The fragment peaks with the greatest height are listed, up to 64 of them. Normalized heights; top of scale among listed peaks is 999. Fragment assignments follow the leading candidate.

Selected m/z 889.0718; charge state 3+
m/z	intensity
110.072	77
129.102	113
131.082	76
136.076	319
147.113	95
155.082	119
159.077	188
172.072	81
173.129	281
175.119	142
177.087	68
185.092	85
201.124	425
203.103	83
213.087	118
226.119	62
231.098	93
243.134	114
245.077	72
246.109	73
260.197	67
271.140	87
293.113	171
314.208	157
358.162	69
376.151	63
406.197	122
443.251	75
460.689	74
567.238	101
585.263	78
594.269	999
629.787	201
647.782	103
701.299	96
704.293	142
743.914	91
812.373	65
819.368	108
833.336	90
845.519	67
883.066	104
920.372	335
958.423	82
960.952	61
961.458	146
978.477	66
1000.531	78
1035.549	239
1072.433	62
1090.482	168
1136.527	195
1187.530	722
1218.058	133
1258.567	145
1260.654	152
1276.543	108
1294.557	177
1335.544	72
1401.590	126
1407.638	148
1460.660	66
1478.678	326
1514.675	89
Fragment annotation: 110.07: imm(H), 136.08: imm(Y), 155.08: PG internal, 173.13: IS-CO internal, 175.12: y1, 201.12: IS internal, 203.10: a2, 213.09: b2-H2O, 226.12: APG internal, 231.10: b2, 245.08: ED internal, 376.15: b3-H2O, 460.69: y7++, 567.24: y4, 585.26: y10-H2O++, 594.27: y10++, 629.79: y11++, 647.78: b12++, 704.29: y5, 812.37: y22+++, 833.34: y6, 883.07: prec-H2O+++, 920.37: y7, 978.48: y17++, 1090.48: y9, 1136.53: y21++, 1187.53: y10, 1218.06: y22++, 1258.57: y11, 1276.54: b12-H2O, 1294.56: b12, 1407.64: b13, 1460.66: b14-H2O, 1478.68: b14
Assignment: ETYGGSDLREDAIAPGISEHTC(cam)MR
Estimated confidence: very strong
Chemical formula: C109H173N33O41S2 | Precursor mass error: +1.0 ppm | Bonds covered: 12 of 23 | Measured neutral mass: 2664.194 Da | Stretches of unproven order: E1-T2, G4-D7, L8-A12, G16-I17, T21-M23

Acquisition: Derived from Homo sapiens. Sample conditions: material: bladder tissue; method: LC-MS/MS, Q Exactive HF. Cleaved with trypsin. Fragment ions were generated by HCD.